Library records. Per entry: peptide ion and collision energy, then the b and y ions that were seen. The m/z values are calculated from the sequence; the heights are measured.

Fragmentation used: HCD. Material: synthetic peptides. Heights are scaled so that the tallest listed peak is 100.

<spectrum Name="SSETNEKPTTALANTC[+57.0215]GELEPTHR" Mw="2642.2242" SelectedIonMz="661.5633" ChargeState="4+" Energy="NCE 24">
<mz>175.071 175.119 255.643 304.114 312.178 376.706 405.162 462.214 469.738 499.909 510.278 519.205 523.588 538.249 549.753 557.270 573.767 600.277 623.304 630.309 639.321 648.247 657.299 665.828 666.002 692.817 709.016 722.849 747.031 749.359 752.405 773.373 776.342 780.713 784.878 823.727 835.402 852.738 881.448 885.926 934.452 938.469 946.421 974.443 1075.490 1098.500 1146.527 1199.547 1259.611 1313.590 1330.649</mz>
<intensity>27 4 9 7 2 4 7 3 4 7 44 2 3 4 11 2 11 18 10 8 18 8 100 4 9 77 5 2 23 44 13 4 4 52 20 53 9 10 3 4 14 14 3 3 3 6 12 2 2 1 1</intensity>
<label>"b2" "y1" "y4^2" "b3" "y2" "y6^2" "b4" "y12^3" "y8^2" "y13^3" "y4" "b5" "y14^3" "b10^2" "y9^2" "y15^3" "b11^2" "y10^2" "y17^3" "b12^2" "y5" "b6" "y11^2" "b13^2" "y18^3" "y12^2" "y19^3" "b14^2" "y20^3" "y13^2" "y6" "b15^2" "b7" "y21^3" "y14^2" "y22^3" "y15^2" "y23^3" "y7" "y16^2" "y17^2" "y8" "b18^2" "b9" "b10" "y9" "b11" "y10" "b12" "y11" "b13"</label>
</spectrum>

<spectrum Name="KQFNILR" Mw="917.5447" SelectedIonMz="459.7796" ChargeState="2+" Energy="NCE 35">
<mz>175.119 257.161 288.203 395.732 401.287 404.229 515.330 631.356 662.398 790.457</mz>
<intensity>31 7 9 3 6 2 21 2 100 86</intensity>
<label>"y1" "b2" "y2" "y6^2" "y3" "b3" "y4" "b5" "y5" "y6"</label>
</spectrum>

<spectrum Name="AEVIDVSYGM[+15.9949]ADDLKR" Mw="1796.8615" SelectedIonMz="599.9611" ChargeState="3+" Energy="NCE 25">
<mz>175.119 201.087 300.155 413.239 416.298 461.227 528.266 531.325 542.758 586.274 627.335 635.808 646.352 693.322 717.389 749.864 799.398 863.919 864.424 921.446 1084.509 1171.541</mz>
<intensity>3 80 40 4 2 4 3 2 9 35 1 27 2 98 3 100 87 3 5 6 3 4</intensity>
<label>"y1" "b2" "b3" "b4" "y3" "y8^2" "b5" "y4" "y9^2" "y10^2" "b6" "y11^2" "y5" "y12^2" "y6" "y13^2" "y14^2" "y15^2" "y7" "y8" "y9" "y10"</label>
</spectrum>

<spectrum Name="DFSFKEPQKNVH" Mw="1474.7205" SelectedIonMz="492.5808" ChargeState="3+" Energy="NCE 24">
<mz>156.077 263.103 350.135 361.701 369.188 490.270 497.283 563.804 607.320 660.833 680.854 722.394 754.341 851.437</mz>
<intensity>11 13 3 12 1 9 3 16 100 2 2 7 4 2</intensity>
<label>"y1" "b2" "b3" "y6^2" "y3" "y8^2" "y4" "y9^2" "y10^2" "b11^2" "y11^2" "y6" "b6" "y7"</label>
</spectrum>

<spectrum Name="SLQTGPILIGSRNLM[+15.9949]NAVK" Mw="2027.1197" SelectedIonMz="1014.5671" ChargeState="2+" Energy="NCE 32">
<mz>147.113 201.123 246.181 317.218 329.182 430.230 431.261 487.251 578.297 669.380 697.388 771.445 799.956 810.472 850.480 891.980 914.509 923.556 961.525 1048.557 1105.578 1218.662 1331.746 1337.754 1450.838 1541.883 1598.905 1699.952</mz>
<intensity>56 58 42 25 51 36 34 35 14 18 25 36 35 33 42 26 44 16 18 16 100 86 53 14 16 46 48 40</intensity>
<label>"y1" "b2" "y2" "y3" "b3" "b4" "y4" "b5" "y5" "b13^2" "b7" "y14^2" "y15^2" "b8" "y16^2" "b17^2" "y17^2" "b9" "y8" "y9" "y10" "y11" "y12" "b13" "b14" "y14" "y15" "y16"</label>
</spectrum>

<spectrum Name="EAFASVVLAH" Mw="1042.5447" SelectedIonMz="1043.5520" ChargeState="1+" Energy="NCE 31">
<mz>156.077 201.087 227.114 340.198 348.155 419.193 439.266 506.225 538.335 605.293 625.367 704.361 817.445 888.483</mz>
<intensity>100 19 71 91 30 35 73 22 10 61 12 61 18 12</intensity>
<label>"y1" "b2" "y2" "y3" "b3" "b4" "y4" "b5" "y5" "b6" "y6" "b7" "b8" "b9"</label>
</spectrum>

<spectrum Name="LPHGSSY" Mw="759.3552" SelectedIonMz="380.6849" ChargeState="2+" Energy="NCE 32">
<mz>182.081 211.144 269.113 348.203 405.224 413.167 492.257 550.226 579.289 647.278</mz>
<intensity>100 7 16 19 11 2 10 16 11 24</intensity>
<label>"y1" "b2" "y2" "b3" "b4" "y4" "b5" "y5" "b6" "y6"</label>
</spectrum>

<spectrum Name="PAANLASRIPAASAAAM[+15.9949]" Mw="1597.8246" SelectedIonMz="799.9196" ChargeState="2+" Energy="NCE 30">
<mz>166.053 169.097 237.090 240.134 308.127 354.177 379.165 391.219 447.761 466.197 467.261 496.288 531.806 537.234 538.298 567.325 610.841 625.330 646.359 681.878 705.324 717.397 781.432 818.408 894.516 991.568 1061.541 1062.605 1132.578 1133.643 1220.675 1245.662 1291.712 1359.705 1362.749 1430.742 1433.786</mz>
<intensity>100 27 95 31 33 25 13 3 5 11 18 7 7 5 6 18 42 7 39 46 31 12 25 5 59 3 13 15 25 34 17 6 30 5 45 5 20</intensity>
<label>"y1" "b2" "y2" "b3" "y3" "b4" "y4" "b8^2" "b9^2" "y5" "b5" "b10^2" "b11^2" "y6" "b6" "b12^2" "b13^2" "b7" "b14^2" "b15^2" "y8" "b16^2" "b8" "y9" "b9" "b10" "y11" "b11" "y12" "b12" "b13" "y13" "b14" "y14" "b15" "y15" "b16"</label>
</spectrum>

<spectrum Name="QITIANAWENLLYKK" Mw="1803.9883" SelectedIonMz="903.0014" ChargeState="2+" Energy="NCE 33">
<mz>147.113 242.150 275.208 343.198 438.271 456.282 527.319 547.306 551.355 639.846 641.362 664.439 675.364 712.399 731.906 778.482 838.972 907.525 1093.604 1141.564 1164.641 1278.684 1349.721 1462.805 1563.853</mz>
<intensity>12 52 28 47 61 4 6 2 28 5 2 10 13 2 5 27 2 31 51 4 37 67 100 22 60</intensity>
<label>"y1" "b2" "y2" "b3" "y3" "b4" "b5" "y8^2" "y4" "y10^2" "b6" "y5" "y11^2" "b7" "y12^2" "y6" "y14^2" "y7" "y8" "b10" "y9" "y10" "y11" "y12" "y13"</label>
</spectrum>

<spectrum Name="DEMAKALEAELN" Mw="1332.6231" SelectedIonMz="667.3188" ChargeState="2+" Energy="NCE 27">
<mz>133.061 245.077 246.145 375.187 376.117 444.710 446.225 447.154 480.229 544.750 575.249 601.292 646.286 688.351 759.371 887.483 888.413 958.520 959.450 1088.493 1201.577</mz>
<intensity>100 38 75 7 15 6 8 15 15 18 11 2 13 2 24 7 28 8 27 93 21</intensity>
<label>"y1" "b2" "y2" "y3" "b3" "b8^2" "y4" "b4" "b9^2" "b10^2" "b5" "b11^2" "b6" "y6" "b7" "y8" "b8" "y9" "b9" "b10" "b11"</label>
</spectrum>

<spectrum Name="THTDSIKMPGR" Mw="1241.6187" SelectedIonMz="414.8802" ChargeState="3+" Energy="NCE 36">
<mz>165.100 175.119 232.140 239.114 294.668 329.193 340.162 394.726 452.239 455.188 460.234 502.763 542.221 571.293 588.329 701.413 788.445 903.472</mz>
<intensity>7 36 8 57 3 100 7 2 2 8 54 1 10 4 33 3 4 2</intensity>
<label>"y3^2" "y1" "y2" "b2" "y5^2" "y3" "b3" "y7^2" "y8^2" "b4" "y4" "y9^2" "b5" "y10^2" "y5" "y6" "y7" "y8"</label>
</spectrum>

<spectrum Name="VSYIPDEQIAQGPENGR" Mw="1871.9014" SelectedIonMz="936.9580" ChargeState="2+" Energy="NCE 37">
<mz>175.119 187.108 232.140 346.183 350.171 463.255 475.226 572.279 629.300 705.834 757.359 828.396 941.480 1069.538 1198.581 1313.608 1410.661 1523.745</mz>
<intensity>7 12 7 21 22 1 1 16 47 2 20 54 20 13 23 9 100 2</intensity>
<label>"y1" "b2" "y2" "y3" "b3" "b4" "y4" "y5" "y6" "y13^2" "y7" "y8" "y9" "y10" "y11" "y12" "y13" "y14"</label>
</spectrum>